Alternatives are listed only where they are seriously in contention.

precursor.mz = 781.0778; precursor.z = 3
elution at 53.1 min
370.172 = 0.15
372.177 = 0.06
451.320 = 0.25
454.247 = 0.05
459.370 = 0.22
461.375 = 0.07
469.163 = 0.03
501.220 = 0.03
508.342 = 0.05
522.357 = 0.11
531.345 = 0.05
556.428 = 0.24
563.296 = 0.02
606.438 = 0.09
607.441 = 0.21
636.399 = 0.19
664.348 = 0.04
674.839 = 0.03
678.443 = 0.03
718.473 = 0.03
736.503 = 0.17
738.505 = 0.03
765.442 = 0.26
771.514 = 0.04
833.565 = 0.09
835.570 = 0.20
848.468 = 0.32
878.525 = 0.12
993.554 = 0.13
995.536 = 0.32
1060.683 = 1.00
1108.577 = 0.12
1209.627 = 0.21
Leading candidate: [TMTpro]-EETALFHTDDIENAK[TMTpro]
ID confidence: very high
Other possibilities: none
Mods: a TMTpro tag on the N-terminus and a TMTpro tag on K15
Precursor error: +0.9 ppm
Bond coverage: 12 of 14
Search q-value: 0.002
Peak identities: b5+ at 848.468, b6+ at 995.536, y4+ at 765.442, y1+ at 451.320, y8+ at 1209.627, y3+ at 636.399, y6+ at 993.554, y5+ at 878.525, y7+ at 1108.577, y2+ at 522.357, b3+ at 664.348, b9++ at 674.839, b2+ at 563.296

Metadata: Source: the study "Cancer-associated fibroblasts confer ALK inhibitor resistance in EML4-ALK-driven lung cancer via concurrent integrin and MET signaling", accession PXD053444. Source species: Homo sapiens. Sample conditions: run type: fraction series; extract: whole proteome (no phospho-enrichment); tmt channels: vehicle (DMSO) or ALK inhibitor (AL1), monoculture or coculture with fibroblasts, 4 replicates each; fraction: 07. Digestion enzyme: trypsin. Spectra from Q Exactive.